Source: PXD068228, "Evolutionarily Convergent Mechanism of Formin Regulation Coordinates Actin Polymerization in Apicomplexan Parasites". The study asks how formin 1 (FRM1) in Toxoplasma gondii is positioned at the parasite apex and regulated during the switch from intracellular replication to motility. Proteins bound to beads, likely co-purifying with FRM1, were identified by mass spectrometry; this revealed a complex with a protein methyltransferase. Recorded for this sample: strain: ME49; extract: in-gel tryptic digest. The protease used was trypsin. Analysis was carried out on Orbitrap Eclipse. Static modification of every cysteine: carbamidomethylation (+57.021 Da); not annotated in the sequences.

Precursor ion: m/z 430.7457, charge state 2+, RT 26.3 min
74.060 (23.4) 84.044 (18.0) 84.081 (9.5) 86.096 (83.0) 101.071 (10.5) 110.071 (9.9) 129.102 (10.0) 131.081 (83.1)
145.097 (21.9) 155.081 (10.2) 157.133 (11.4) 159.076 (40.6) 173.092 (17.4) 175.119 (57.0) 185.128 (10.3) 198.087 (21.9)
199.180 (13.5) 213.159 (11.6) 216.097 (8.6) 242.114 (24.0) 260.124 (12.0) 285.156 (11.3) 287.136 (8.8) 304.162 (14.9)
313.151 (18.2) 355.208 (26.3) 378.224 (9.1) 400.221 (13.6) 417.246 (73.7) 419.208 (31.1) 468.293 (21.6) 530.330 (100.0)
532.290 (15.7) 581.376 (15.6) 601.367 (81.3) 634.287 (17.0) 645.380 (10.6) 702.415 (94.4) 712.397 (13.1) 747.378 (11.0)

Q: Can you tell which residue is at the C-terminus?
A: It is arginine (R).

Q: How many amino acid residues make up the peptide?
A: The peptide has 8 residues.

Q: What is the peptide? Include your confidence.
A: SATAILER
Chance of being right: 0.99
Close rivals: nothing close

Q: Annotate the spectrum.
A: 175.12 y(1) | 304.16 y(2) | 417.25 y(3) | 530.33 y(4) | 601.37 y(5) | 702.42 y(6) | 159.08 b(2) | 260.12 b(3) | 287.14 y(2)-NH3 | 400.22 y(3)-NH3 | 378.22 y(7)-H2O^2 | 242.11 b(3)-H2O | 313.15 b(4)-H2O | 131.08 a(2) | 145.10 internal-AT-CO | 155.08 internal-AT-H2O | 157.13 internal-AI-CO | 173.09 internal-AT | 185.13 internal-AI | 74.06 T immonium | 84.04 E-H2O immonium | 86.10 L/I immonium